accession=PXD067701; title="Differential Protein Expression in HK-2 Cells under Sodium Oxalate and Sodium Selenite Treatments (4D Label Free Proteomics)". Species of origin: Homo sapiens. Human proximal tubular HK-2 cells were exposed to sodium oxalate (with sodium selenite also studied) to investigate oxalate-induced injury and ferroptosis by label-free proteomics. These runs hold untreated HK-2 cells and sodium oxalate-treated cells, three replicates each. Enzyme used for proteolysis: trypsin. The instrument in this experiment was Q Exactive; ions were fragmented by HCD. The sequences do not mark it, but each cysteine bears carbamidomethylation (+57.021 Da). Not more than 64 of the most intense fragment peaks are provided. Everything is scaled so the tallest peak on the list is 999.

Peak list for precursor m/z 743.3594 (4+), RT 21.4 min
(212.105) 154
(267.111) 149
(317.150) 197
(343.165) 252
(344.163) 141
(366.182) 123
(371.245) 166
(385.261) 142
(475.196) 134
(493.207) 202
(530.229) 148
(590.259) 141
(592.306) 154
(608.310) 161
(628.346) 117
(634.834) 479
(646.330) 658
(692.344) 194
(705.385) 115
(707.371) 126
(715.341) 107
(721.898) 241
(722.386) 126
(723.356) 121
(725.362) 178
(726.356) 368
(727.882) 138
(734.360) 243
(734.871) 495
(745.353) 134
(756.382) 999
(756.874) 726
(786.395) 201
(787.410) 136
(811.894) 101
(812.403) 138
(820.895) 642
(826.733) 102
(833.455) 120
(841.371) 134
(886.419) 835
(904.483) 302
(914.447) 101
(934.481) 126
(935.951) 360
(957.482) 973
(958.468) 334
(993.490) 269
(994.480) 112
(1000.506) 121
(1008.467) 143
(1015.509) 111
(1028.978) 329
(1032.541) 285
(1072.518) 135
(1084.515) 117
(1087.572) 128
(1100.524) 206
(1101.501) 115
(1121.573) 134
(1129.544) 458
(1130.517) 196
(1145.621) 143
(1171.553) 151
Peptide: QYSNPPVQGEVMEGADNQGAGEQGRPVR (0.90)
Modified residues: none
Formula: C122H192N40O45S
Precursor mass error: +13.4 ppm
Protein's organism: Homo sapiens
Measured neutral mass: 2969.408 Da
Termini: one end was not made by the enzyme
Labelled peaks: {"y3": 371.245, "b4-H2O": 475.196, "b4": 493.207, "b5": 590.259, "int PPVQGE": 608.310, "y12^2+": 634.834, "y13^2+": 692.344, "y15^2+": 756.382, "b7": 786.395, "y16-H2O^2+": 811.894, "y16^2+": 820.895, "y24^3+": 826.733, "y17^2+": 886.419, "b8": 914.447, "y18^2+": 935.951, "y20^2+": 1028.978, "a10": 1072.518, "y21-NH3^2+": 1084.515, "b10": 1100.524}